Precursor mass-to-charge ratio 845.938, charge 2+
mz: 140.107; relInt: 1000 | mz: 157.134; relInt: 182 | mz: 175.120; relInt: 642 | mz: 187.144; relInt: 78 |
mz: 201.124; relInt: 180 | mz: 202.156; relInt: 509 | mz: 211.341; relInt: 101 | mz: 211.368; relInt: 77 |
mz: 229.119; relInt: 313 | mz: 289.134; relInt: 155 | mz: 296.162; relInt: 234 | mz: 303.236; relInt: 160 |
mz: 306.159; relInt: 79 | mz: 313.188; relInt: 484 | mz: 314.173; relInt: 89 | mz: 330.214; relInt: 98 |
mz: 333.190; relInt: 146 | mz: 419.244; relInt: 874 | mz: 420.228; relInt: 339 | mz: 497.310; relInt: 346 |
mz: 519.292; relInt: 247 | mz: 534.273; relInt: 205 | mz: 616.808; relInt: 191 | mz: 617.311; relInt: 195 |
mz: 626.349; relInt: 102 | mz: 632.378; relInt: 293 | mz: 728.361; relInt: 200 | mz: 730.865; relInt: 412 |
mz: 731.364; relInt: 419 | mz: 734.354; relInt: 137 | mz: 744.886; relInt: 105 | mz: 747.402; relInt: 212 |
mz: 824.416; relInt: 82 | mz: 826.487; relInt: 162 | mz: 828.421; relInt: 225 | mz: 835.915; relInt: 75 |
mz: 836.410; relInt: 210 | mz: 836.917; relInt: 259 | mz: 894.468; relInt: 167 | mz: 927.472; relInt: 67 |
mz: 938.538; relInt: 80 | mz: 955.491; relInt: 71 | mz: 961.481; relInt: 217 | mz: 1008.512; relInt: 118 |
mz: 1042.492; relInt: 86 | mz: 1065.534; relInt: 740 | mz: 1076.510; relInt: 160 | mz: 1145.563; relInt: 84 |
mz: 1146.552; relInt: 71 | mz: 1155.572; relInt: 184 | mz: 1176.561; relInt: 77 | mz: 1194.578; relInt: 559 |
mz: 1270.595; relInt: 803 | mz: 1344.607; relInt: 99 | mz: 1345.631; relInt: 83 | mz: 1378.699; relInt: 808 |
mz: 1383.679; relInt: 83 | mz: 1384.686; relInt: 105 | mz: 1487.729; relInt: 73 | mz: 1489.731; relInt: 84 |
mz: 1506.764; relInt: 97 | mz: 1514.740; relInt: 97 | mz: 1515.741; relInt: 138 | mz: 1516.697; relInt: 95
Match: K(prop)QK(prop)EGNFDIVSGTR
Confidence: fair
Alternative assignments: (prop)-KQK(prop)EGNFDIVSGTR (speculative)
Source protein: Dolichol-phosphate mannosyltransferase subunit 1 (DPM1, O60762); Position in protein: 134-147; Taxon: Homo sapiens; Observed mass: 1689.861 Da
Identified fragments, assuming the first: 175.120 = y1 | 333.190 = y3 | 420.228 = y4 | 519.292 = y5 | 632.378 = y6 | 747.402 = y7 | 894.468 = y8 | 1008.512 = y9 | 1065.534 = y10 | 1194.578 = y11 | 1378.699 = y12 | 1506.764 = y13 | 313.188 = b2 | 497.310 = b3 | 626.349 = b4 | 1176.561 = y11-H2O | 1489.731 = y13-NH3 | 744.886 = y13-H2O²⁺ | 296.162 = b2-NH3 | 927.472 = b7-NH3 | 1042.492 = b8-NH3 | 1155.572 = b9-NH3 | 157.134 = a1 | 201.124 = internal DI-CO | 229.119 = internal DI | 314.173 = internal K(prop)E

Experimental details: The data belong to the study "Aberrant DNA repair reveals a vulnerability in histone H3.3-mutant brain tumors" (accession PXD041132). Taxon: Homo sapiens. Conditions of this sample: strain: U2OS; material: cells (histone gel bands from total extract). The protease used was trypsin. The spectra come from Q Exactive HF, and fragmentation was by HCD.